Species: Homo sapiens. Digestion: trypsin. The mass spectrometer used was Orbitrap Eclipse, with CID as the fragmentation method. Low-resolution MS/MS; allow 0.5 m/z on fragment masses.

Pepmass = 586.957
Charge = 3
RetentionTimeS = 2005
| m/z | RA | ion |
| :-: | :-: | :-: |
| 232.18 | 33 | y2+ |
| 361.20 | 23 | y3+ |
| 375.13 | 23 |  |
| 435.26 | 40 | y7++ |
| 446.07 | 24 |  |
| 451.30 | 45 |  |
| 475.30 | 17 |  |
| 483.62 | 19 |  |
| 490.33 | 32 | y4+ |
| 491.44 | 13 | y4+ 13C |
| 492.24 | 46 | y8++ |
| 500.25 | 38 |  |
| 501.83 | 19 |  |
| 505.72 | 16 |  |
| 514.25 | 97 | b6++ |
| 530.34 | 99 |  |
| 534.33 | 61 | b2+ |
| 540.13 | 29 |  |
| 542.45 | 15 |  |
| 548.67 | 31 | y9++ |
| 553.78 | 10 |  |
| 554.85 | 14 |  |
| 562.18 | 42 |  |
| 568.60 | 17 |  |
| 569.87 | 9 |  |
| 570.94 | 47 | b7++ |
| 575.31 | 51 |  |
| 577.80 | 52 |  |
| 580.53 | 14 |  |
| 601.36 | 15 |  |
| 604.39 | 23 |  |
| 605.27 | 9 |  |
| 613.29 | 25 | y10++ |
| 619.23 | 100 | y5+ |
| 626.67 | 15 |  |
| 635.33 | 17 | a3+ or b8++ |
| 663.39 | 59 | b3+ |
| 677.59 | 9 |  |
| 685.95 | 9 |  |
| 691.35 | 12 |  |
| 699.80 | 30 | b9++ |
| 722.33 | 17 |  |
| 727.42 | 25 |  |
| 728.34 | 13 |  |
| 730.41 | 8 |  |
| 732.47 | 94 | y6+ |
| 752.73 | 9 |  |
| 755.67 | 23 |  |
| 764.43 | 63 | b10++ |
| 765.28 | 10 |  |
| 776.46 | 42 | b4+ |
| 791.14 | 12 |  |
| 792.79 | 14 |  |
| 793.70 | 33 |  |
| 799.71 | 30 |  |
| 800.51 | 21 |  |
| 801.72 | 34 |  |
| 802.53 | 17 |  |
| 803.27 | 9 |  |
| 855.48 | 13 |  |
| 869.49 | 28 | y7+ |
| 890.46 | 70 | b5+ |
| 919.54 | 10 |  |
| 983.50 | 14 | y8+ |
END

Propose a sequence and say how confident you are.
#1 [TMTpro]-NDELNHLEEEGR, firm, 99%

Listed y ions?
y2, y3, y4, y5, y6, y7, y8, y9 and y10.